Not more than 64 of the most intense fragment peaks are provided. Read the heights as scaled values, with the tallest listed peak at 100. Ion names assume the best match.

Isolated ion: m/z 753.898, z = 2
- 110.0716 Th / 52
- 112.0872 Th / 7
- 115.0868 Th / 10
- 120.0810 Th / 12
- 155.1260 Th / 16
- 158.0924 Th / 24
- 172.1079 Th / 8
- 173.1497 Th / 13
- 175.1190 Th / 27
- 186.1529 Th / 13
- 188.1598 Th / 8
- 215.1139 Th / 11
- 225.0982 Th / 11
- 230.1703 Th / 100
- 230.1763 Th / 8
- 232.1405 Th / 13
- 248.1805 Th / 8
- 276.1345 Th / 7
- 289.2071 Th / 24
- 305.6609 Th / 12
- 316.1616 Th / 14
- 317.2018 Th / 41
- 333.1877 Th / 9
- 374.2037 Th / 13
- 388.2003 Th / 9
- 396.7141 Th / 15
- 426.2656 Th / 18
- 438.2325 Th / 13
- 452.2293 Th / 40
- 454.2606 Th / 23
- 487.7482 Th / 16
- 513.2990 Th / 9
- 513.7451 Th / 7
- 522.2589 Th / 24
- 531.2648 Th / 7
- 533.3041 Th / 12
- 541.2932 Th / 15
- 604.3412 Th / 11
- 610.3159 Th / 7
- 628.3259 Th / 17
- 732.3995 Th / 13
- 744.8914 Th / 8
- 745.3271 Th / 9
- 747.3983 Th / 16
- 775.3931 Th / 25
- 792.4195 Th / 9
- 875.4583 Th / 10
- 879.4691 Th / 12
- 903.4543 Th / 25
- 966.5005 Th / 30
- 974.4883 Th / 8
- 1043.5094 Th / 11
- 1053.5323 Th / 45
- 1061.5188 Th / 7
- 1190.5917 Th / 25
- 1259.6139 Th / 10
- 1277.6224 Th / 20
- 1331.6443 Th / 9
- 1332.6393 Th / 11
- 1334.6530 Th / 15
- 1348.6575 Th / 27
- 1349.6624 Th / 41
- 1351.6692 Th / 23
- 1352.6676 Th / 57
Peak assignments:
175.1190	y1 +R
232.1405	y2 +G
333.1877	y3 +T
533.3041	y5 +SL
604.3412	y6 +A
732.3995	y7 +Q
879.4691	y8 +F
966.5005	y9 +S
1053.5323	y10 +S
1190.5917	y11 +H
317.2018	b1 +[TMT6plex]-S
454.2606	b2 +H
541.2932	b3 +S
628.3259	b4 +S
775.3931	b5 +F
903.4543	b6 +Q
452.2293	b6 2+
974.4883	b7 +A
487.7482	b7 2+
1061.5188	b8 +S
531.2648	b8 2+
158.0924	y1-NH3
215.1139	y2-NH3
316.1616	y3-NH3
610.3159	b4-H2O
1043.5094	b8-H2O
522.2589	b8-H2O 2+
289.2071	a1
426.2656	a2
513.2990	a3
747.3983	a5
875.4583	a6
744.8914	p-H2O 2+
225.0982	int. HS
276.1345	int. FQ
110.0716	H immonium
112.0872	R-NH3 immonium
120.0810	F immonium
230.1703	tag ion
Candidate sequences:
1. [TMT6plex]-SHSSFQASLTGR - 99%
Modified residues: a TMT 6/10/11-plex tag on the N-terminus | Molecular formula: C61[13C]4H104N19[15N]O21 | Calculated mass: 1505.7789 Da | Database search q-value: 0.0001 | Protein: Transmembrane protein 214 (TMEM214, Q6NUQ4) | Protein positions: 503-514 | Precursor neutral mass: 1505.781 Da | Stretches of unproven order: none

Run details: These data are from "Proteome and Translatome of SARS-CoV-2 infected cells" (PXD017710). Source organism: Homo sapiens. Enzyme used for proteolysis: trypsin. Fragmentation was carried out by HCD, with Q Exactive HF as the instrument.